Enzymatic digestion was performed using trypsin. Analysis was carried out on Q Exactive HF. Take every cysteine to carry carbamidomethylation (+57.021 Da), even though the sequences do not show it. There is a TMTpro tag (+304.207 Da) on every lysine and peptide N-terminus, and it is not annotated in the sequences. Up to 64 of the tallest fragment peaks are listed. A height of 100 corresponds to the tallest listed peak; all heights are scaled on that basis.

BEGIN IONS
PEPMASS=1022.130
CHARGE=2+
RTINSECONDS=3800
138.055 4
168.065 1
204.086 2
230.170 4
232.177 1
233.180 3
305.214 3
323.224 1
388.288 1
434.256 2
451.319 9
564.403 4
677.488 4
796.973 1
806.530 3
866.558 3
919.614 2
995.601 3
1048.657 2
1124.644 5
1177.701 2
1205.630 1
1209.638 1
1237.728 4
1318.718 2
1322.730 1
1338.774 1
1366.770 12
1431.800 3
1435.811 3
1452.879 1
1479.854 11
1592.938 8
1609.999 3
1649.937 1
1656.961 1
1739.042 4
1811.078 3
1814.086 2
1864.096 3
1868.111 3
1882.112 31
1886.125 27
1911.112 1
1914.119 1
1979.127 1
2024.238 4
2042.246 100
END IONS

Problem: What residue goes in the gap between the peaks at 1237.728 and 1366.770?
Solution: The spacing comes out at 129.042. That corresponds to glutamate (E), residue mass 129.043.

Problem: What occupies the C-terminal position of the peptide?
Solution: Lysine [K].

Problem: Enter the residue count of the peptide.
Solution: Residues: 9.

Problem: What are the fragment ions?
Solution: {"451.319": "y1", "564.403": "y2", "677.488": "y3", "806.530": "y4", "919.614": "y5", "1048.657": "y6", "1177.701": "y7", "1609.999": "y8", "434.256": "b1", "866.558": "b2", "995.601": "b3", "1124.644": "b4", "1237.728": "b5", "1366.770": "b6", "1479.854": "b7", "1592.938": "b8", "796.973": "b8++", "1338.774": "a6", "305.214": "intact tag"}

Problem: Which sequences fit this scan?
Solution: EKEELELLK, probability 0.99

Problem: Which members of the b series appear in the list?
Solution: b1, b2, b3, b4, b5, b6, b7 and b8.

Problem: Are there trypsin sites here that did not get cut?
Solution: After K2; 1 in total.

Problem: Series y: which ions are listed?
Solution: y1, y2, y3, y4, y5, y6, y7 and y8.